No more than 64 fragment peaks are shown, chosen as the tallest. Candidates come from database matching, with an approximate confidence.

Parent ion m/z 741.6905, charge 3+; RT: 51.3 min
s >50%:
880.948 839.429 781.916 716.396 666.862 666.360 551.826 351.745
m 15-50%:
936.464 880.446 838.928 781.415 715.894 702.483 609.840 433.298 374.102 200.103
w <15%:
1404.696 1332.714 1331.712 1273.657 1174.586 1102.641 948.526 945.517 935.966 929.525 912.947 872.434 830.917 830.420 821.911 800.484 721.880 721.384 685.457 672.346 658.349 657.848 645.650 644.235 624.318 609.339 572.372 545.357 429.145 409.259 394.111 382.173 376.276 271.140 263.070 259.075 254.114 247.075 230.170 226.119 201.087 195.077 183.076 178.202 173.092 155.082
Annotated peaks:
551.826 → y8++
351.745 → y4++
666.862 → y10++ M+1
666.360 → y10++
715.894 → y11++
781.415 → y12++
838.928 → y13++
433.298 → y2
609.840 → y9++ M+1
200.103 → internal-AQ
702.483 → y4
173.092 → a2
201.087 → b2
1332.714 → y10 M+1
183.076 → b2-H2O
230.170 → whole tag
271.140 → internal-AAQ
1102.641 → y8
609.339 → y9++
254.114 → b3-H2O
658.349 → y10-NH3++ M+1
263.070 → internal-M[Oxidation]D
382.173 → b4-H2O
657.848 → y10-NH3++
1331.712 → y10
409.259 → y5++
572.372 → y3-NH3
929.525 → y6-NH3
830.917 → y13-NH3++ M+1
394.111 → internal-M[Oxidation]DM
800.484 → y5-NH3
685.457 → y4-NH3
644.235 → b6-H2O
247.075 → internal-DM
830.420 → y13-NH3++
376.276 → y1
Putative peptide: EAAQM[Oxidation]DMVNDGVEDLRGK[TMT6plex] (confidence 99%)
Modifications: oxidation on M5 and a TMT 6/10/11-plex tag on K18 | Elemental formula: C87[13C]4H152N25[15N]O34S2 | Theoretical neutral mass: 2222.0510 Da | Matched intensity: 60% | Bonds covered: 11 of 17 | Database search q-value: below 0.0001 | Protein match: Glutathione S-transferase P 1 (Gstp1, P19157) | Taxon: Mus musculus | Measured neutral mass: 2222.050 Da | Order not shown by the fragments: E1-A2, A3-M5, G11-E13, L15-R16

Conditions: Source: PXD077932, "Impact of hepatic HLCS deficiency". The origin of the sample is Mus musculus. Recorded for this sample: run type: fraction series; material: liver; genotype: Hlcs floxed; time: 24 h fasted; tmt mix: eGFP-injected control and iCre-injected Hlcs liver knockout; fraction: 13. Digest: trypsin. For these measurements the instrument was Orbitrap Fusion Lumos and fragmentation was done by HCD.